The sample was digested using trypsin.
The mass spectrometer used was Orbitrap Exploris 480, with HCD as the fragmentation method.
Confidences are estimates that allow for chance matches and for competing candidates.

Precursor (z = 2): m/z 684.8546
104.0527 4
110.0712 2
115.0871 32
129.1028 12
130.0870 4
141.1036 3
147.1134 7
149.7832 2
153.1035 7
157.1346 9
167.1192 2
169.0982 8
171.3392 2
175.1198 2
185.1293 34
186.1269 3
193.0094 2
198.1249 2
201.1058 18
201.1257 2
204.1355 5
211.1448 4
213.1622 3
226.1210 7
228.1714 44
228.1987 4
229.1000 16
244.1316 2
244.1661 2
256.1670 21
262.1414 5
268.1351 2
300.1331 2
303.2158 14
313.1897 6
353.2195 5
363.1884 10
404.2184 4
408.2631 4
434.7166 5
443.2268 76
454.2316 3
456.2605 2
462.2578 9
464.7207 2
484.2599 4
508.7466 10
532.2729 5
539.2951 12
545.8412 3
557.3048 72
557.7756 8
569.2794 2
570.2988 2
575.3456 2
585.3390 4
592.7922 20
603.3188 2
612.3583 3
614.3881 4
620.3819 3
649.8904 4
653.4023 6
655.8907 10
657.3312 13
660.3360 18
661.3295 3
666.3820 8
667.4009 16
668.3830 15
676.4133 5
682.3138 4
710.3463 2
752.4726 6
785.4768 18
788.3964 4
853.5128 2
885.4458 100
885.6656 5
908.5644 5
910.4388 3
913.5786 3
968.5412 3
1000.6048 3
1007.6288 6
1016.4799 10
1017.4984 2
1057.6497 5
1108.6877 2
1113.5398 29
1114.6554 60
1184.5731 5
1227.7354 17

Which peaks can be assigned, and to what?
| m/z | ion |
|---|---|
| 104.0527 | imm(M) |
| 129.1028 | y(1)-H2O |
| 130.0870 | y(1)-NH3 |
| 141.1036 | int(AP-CO) |
| 147.1134 | y(1) |
| 157.1346 | a(2) |
| 167.1192 | b(2)-H2O |
| 169.0982 | int(AP) |
| 185.1293 | b(2) |
| 198.1249 | int(PQ-CO) |
| 201.1058 | int(PM-CO) |
| 204.1355 | y(2) |
| 226.1210 | int(PQ) |
| 228.1714 | a(3) |
| 229.1000 | int(PM) |
| 256.1670 | b(3) |
| 353.2195 | b(4) |
| 404.2184 | y(4) |
| 434.7166 | y(10)-NH3++ |
| 443.2268 | y(10)++ |
| 484.2599 | b(5) |
| 508.7466 | y(11)++ |
| 532.2729 | y(6) |
| 592.7922 | y(13)++ |
| 603.3188 | y(7) |
| 660.3360 | y(8) |
| 788.3964 | y(9) |
| 885.4458 | y(10) |
| 1016.4799 | y(11) |
| 1113.5398 | y(12) |
| 1184.5731 | y(13) |

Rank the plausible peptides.
LAAPMPQGAGAAEGK, probability 99%

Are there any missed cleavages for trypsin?
No missed cleavages.

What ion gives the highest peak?
At m/z 885.4458 the ion is y(10), which denotes the last 10 residues (PQGAGAAEGK), charge 1+.

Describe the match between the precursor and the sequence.
By calculation the m/z is 684.8506, which means an error of +5.8 ppm.

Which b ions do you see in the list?
b2, b3, b4 and b5.